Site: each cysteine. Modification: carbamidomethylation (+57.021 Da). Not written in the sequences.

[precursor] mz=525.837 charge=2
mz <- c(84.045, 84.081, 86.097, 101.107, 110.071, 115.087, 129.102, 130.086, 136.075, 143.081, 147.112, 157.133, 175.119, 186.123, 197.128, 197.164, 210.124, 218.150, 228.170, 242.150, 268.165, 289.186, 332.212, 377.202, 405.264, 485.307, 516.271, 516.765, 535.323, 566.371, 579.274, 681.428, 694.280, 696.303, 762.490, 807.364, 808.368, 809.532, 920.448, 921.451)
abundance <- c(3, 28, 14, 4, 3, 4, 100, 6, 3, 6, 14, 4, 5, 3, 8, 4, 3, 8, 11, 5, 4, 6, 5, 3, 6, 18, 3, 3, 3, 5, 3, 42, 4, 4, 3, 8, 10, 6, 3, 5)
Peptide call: AAVKPVPVAAK
Chance of being right: 99%
Other candidates: nothing close
Theoretical neutral mass: 1049.6597 Da | Share of listed intensity explained: 70% | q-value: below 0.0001 | Species: Nasonia vitripennis | Precursor neutral mass: 1049.659 Da | Order taken from the database: P5-V6
Ion assignments: 147.112 = y1, 218.150 = y2, 289.186 = y3, 485.307 = y5, 681.428 = y7, 405.264 = y8^2+, 143.081 = b2, 242.150 = b3, 566.371 = b6, 332.212 = b7^2+, 762.490 = b8, 129.102 = y1-18, 130.086 = y1-17, 115.087 = a2, 268.165 = internal PVA, 535.323 = internal PVPVAA, 84.081 = imm. K-17, 101.107 = imm. K

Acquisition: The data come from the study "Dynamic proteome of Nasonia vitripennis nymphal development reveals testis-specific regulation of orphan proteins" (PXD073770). Organism(s): Nasonia vitripennis. Proteins were proteolysed with trypsin. Recorded on Q Exactive HF.